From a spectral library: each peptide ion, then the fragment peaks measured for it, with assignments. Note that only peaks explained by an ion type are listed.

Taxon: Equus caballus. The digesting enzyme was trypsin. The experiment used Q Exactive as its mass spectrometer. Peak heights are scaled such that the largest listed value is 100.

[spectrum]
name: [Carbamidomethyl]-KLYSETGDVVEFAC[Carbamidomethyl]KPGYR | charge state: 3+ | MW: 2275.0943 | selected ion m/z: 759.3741
133.0432 (9) <imm. C(cam)>
136.0757 (26) <imm. Y>
141.1023 (100) <b(2)-H2O²⁺>
175.1190 (81) <y(1)>
186.1238 (88) <b(1)>
211.1080 (10) <internal VE-H2O>
217.0822 (5) <internal SE>
229.1183 (11) <internal VE>
251.1025 (6) <internal YS>
271.2121 (8) <a(2)>
272.1241 (6) <internal GDV>
274.1032 (13) <internal TGD>
281.1974 (8) <b(2)-H2O>
282.1816 (9) <b(2)-NH3>
289.1334 (11) <internal C[Carbamidomethyl]K>
299.2076 (8) <b(2)>
373.1730 (5) <internal TGDV>
379.1433 (5) <internal FAC[Carbamidomethyl]>
475.2283 (9) <y(4)-NH3>
492.2565 (84) <y(4)>
620.3512 (15) <y(5)>
780.3820 (26) <y(6)>
851.4199 (31) <y(7)>
951.4437 (24) <b(8)>
998.4880 (30) <y(8)>
1050.5110 (14) <b(9)>
1127.5300 (39) <y(9)>
1226.5999 (24) <y(10)>
1497.7150 (6) <y(13)>
Conf.: highly likely, 85%

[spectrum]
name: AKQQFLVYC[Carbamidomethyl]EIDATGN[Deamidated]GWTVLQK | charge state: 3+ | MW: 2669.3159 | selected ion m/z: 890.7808
130.0865 (19) <y(1)-NH3>
133.0433 (17) <imm. C(cam)>
136.0758 (100) <imm. Y>
147.1129 (25) <y(1)>
159.0918 (22) <imm. W>
200.1394 (13) <b(2)>
257.1616 (19) <y(2)-H2O>
258.1450 (31) <y(2)-NH3>
275.1707 (17) <y(2)>
388.2555 (42) <y(3)>
453.1438 (26) <internal YC[Carbamidomethyl]E>
487.3237 (19) <y(4)>
518.1911 (11) <internal C[Carbamidomethyl]EID>
588.3732 (31) <y(5)>
699.3802 (9) <b(6)-NH3>
716.4093 (9) <b(6)>
815.4811 (24) <b(7)>
831.4744 (24) <y(7)>
946.5004 (16) <y(8)>
1003.5227 (37) <y(9)>
1104.5699 (19) <y(10)>
1290.6333 (11) <y(12)>
Conf.: almost certain, 99%

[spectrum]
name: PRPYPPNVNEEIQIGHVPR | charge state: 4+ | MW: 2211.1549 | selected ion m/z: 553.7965
136.0758 (31) <imm. Y>
158.0925 (5) <y(1)-NH3>
175.1191 (21) <y(1)>
186.1241 (6) <y(3)²⁺>
195.0873 (5) <internal GH>
195.1127 (9) <internal PP>
197.1283 (8) <internal VP>
212.1032 (14) <internal PN>
214.1189 (7) <internal NV>
216.0983 (5) <internal NE-CO>
226.0825 (5) <internal NE-H2O>
233.1284 (8) <internal PY-CO>
237.1348 (6) <b(2)-NH3>
242.1495 (5) <internal IQ>
244.0929 (17) <internal NE>
254.1613 (36) <b(2)>
259.0929 (6) <internal EE>
261.1235 (4) <internal PY>
272.1717 (46) <y(2)>
294.1561 (6) <internal GHV>
309.1556 (10) <internal PPN>
351.2139 (4) <b(3)>
371.2403 (15) <y(3)>
373.1355 (14) <internal NEE>
486.2824 (28) <a(4)>
497.2459 (8) <b(4)-NH3>
508.2996 (12) <y(4)>
514.2775 (100) <b(4)>
565.3210 (50) <y(5)>
611.3311 (9) <b(5)>
678.4056 (30) <y(6)>
789.4420 (6) <y(7)-NH3>
794.4289 (7) <a(7)>
806.4637 (26) <y(7)>
822.4257 (29) <b(7)>
919.5474 (14) <y(8)>
1048.5939 (7) <y(9)>
Conf.: almost certain, 99%